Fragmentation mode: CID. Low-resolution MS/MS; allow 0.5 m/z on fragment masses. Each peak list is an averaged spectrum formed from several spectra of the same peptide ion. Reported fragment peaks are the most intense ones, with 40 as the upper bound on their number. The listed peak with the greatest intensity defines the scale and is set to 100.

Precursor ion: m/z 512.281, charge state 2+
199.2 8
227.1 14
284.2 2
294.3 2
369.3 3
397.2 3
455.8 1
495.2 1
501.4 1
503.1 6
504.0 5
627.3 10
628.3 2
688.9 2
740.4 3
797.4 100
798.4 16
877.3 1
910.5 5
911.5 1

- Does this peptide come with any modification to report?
  None.

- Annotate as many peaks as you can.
  y(5) (627.3), y(6) +I (740.4), y(7) +G (797.4), y(8) +L (910.5), b(2) +IL (227.1), b(3) +G (284.2), b(4) +I (397.2), a(2) (199.2), a(4) (369.3), parent-H2O^2+ (503.1), y(5) iso1 (628.3), y(7) iso1 (798.4), y(8) iso1 (911.5)

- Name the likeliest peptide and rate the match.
  ILGIDSMFK (prob. 0.99)

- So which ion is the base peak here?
  The ion y(7) accounts for m/z 797.4: the last 7 residues (GIDSMFK), charge 1+.